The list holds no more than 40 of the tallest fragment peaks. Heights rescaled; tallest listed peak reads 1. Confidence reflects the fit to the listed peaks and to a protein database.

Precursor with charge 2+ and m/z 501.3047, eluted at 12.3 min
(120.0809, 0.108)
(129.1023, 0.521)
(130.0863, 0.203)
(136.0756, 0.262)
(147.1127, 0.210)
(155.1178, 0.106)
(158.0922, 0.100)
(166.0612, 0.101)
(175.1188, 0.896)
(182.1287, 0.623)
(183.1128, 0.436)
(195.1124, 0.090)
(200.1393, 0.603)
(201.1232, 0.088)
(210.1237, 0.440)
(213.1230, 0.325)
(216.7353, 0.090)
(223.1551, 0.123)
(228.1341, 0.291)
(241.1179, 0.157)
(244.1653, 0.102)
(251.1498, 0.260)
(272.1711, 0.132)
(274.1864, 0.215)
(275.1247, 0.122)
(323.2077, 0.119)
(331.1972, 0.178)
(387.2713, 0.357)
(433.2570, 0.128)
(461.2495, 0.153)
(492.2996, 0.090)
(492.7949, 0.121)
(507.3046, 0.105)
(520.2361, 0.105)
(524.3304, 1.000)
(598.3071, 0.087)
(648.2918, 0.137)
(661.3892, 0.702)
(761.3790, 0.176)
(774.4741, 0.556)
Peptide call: QVIHHLVR
Probability correct: 99%
Also possible: none in contention
PTMs: none; Monoisotopic mass: 1000.5930 Da; Intensity explained: 61%; Bonds covered: 6 of 7; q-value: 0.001; Residues the ladder does not order: Q1-V2
Fragment annotation:
(120.0809, 0.108) [unassigned]
(129.1023, 0.521) [unassigned]
(130.0863, 0.203) [unassigned]
(136.0756, 0.262) [unassigned]
(147.1127, 0.210) [unassigned]
(155.1178, 0.106) [unassigned]
(158.0922, 0.100) [y1-NH3]
(166.0612, 0.101) [unassigned]
(175.1188, 0.896) [y1]
(182.1287, 0.623) [unassigned]
(183.1128, 0.436) [unassigned]
(195.1124, 0.090) [unassigned]
(200.1393, 0.603) [a2]
(201.1232, 0.088) [unassigned]
(210.1237, 0.440) [b2-H2O]
(213.1230, 0.325) [unassigned]
(216.7353, 0.090) [unassigned]
(223.1551, 0.123) [int(IH-CO)]
(228.1341, 0.291) [b2]
(241.1179, 0.157) [unassigned]
(244.1653, 0.102) [unassigned]
(251.1498, 0.260) [int(IH)]
(272.1711, 0.132) [unassigned]
(274.1864, 0.215) [y2]
(275.1247, 0.122) [int(HH)]
(323.2077, 0.119) [b3-H2O]
(331.1972, 0.178) [y5²⁺]
(387.2713, 0.357) [y3]
(433.2570, 0.128) [unassigned]
(461.2495, 0.153) [b4-NH3]
(492.2996, 0.090) [precursor-H2O²⁺]
(492.7949, 0.121) [precursor-NH3²⁺]
(507.3046, 0.105) [y4-NH3]
(520.2361, 0.105) [unassigned]
(524.3304, 1.000) [y4]
(598.3071, 0.087) [b5-NH3]
(648.2918, 0.137) [unassigned]
(661.3892, 0.702) [y5]
(761.3790, 0.176) [unassigned]
(774.4741, 0.556) [y6]

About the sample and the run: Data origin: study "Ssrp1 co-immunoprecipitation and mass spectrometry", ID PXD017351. Species: Mus musculus. Sample conditions: strain: E14 embryonic stem cells; material: cells; treatment: bait: 3HA-Ssrp1; extract: anti-HA immunoprecipitation. Protease: trypsin. Measured on Q Exactive (HCD).